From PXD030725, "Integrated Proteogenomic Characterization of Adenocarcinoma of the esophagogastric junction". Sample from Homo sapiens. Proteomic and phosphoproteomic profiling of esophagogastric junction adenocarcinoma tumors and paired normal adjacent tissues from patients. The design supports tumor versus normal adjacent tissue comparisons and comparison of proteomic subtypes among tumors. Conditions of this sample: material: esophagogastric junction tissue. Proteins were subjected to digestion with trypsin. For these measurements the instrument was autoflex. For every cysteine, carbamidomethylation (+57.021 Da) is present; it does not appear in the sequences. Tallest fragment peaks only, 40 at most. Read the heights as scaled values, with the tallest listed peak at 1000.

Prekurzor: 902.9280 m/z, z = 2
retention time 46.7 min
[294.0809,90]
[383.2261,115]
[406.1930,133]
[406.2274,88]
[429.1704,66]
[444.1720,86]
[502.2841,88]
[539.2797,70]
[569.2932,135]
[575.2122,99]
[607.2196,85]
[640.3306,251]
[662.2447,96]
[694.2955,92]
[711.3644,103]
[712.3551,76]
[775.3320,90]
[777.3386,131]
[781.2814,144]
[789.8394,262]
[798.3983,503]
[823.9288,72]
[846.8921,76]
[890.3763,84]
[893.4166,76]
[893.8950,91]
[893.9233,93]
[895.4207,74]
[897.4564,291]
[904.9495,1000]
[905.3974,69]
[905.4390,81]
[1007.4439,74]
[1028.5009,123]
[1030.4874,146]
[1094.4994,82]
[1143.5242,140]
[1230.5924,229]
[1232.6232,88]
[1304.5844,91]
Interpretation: LISSTCDMVSAAYASTK
Probability correct: 99%
Alternatives: none close
Mods: only the fixed ones
Calculated mass: 1803.8383 Da
Intensity explained: 46%
Bonds covered: 10 of 16
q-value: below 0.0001
Protein match: Perilipin-3 (PLIN3, O60664)
Residues: 34-50
Taxon: Homo sapiens
Measured neutral mass: 1803.841 Da
Specificity: one end was not made by the enzyme
Labelled peaks: b(4)-H2O 383.2261 | y(4) 406.2274 | b(5) 502.2841 | y(5) 569.2932 | y(6) 640.3306 | y(13)-NH3 2+ 694.2955 | y(7) 711.3644 | b(7) 777.3386 | y(15) 2+ 789.8394 | y(8) 798.3983 | b(8)-H2O 890.3763 | precursor-H2O 2+ 893.9233 | y(9) 897.4564 | b(9) 1007.4439 | y(10) 1028.5009 | b(10) 1094.4994 | y(11) 1143.5242